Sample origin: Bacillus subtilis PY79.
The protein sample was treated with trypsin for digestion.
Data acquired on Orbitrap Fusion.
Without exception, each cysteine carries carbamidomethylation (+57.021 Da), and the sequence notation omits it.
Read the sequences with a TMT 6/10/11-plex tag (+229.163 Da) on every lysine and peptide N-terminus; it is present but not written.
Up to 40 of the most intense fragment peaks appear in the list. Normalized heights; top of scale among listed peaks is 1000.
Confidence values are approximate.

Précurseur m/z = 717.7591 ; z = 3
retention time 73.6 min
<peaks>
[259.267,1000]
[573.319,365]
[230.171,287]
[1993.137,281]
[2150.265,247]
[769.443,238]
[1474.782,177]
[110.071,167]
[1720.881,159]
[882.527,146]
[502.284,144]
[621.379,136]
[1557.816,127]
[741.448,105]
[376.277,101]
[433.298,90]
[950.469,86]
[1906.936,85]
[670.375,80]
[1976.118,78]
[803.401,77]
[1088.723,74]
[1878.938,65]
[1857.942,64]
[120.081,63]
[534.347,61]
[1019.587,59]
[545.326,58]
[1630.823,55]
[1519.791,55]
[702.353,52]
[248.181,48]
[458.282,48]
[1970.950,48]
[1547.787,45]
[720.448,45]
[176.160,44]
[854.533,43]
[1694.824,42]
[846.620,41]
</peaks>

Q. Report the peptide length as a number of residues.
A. Its length is 12 residues.

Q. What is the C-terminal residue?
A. Lysine [K].

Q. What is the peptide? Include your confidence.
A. LDDETFINQLKK
Estimated confidence: 0.99

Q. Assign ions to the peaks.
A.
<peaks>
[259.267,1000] ?
[573.319,365] ?
[230.171,287] whole tag
[1993.137,281] ?
[2150.265,247] ?
[769.443,238] ?
[1474.782,177] ?
[110.071,167] ?
[1720.881,159] ?
[882.527,146] ?
[502.284,144] ?
[621.379,136] ?
[1557.816,127] ?
[741.448,105] ?
[376.277,101] y1
[433.298,90] ?
[950.469,86] b6
[1906.936,85] ?
[670.375,80] ?
[1976.118,78] ?
[803.401,77] b5
[1088.723,74] y5
[1878.938,65] ?
[1857.942,64] ?
[120.081,63] Imm-F
[534.347,61] ?
[1019.587,59] ?
[545.326,58] ?
[1630.823,55] ?
[1519.791,55] ?
[702.353,52] b4
[248.181,48] ?
[458.282,48] b2
[1970.950,48] ?
[1547.787,45] ?
[720.448,45] ?
[176.160,44] ?
[854.533,43] ?
[1694.824,42] ?
[846.620,41] y3
</peaks>